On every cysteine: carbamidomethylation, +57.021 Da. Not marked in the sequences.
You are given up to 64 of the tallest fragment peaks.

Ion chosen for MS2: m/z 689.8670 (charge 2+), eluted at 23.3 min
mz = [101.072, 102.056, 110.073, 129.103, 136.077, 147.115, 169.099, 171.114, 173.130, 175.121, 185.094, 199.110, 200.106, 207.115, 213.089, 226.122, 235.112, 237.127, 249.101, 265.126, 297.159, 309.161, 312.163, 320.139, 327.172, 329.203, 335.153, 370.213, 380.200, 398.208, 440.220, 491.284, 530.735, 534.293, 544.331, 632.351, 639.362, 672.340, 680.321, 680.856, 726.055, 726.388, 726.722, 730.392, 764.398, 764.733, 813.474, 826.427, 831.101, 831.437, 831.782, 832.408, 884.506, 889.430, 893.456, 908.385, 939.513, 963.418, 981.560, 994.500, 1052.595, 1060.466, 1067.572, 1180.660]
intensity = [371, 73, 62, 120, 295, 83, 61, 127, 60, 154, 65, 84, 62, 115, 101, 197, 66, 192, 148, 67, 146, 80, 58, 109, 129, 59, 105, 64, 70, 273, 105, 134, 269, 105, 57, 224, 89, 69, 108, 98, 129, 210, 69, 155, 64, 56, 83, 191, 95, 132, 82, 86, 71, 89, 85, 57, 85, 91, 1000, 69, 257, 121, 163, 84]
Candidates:
1) DPVGAIHNAESLR [very high]
Mods: none | Theoretical neutral mass: 1377.7001 Da | Precursor error: +14.0 ppm | Explained intensity: 18% | Backbone bonds with an ion: 6 of 12 | Organism: Homo sapiens | Residues the ladder does not order: G4-A5, H7-L12
Ion assignments: Imm-E = 102.056 | Imm-H = 110.073 | y1 = 175.121 | a2 = 185.094 | b2 = 213.089 | b5 = 440.220 | y10(2+) = 534.293 | y12(2+) = 632.351 | y6-17 = 672.340 | parent-18(2+) = 680.856 | y7 = 826.427 | y8 = 939.513 | y10 = 1067.572

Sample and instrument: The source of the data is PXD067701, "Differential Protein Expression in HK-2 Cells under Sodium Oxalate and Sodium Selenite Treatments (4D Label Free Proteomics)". This one is from Homo sapiens. Digestion: trypsin. Which instrument and fragmentation? Q Exactive and HCD.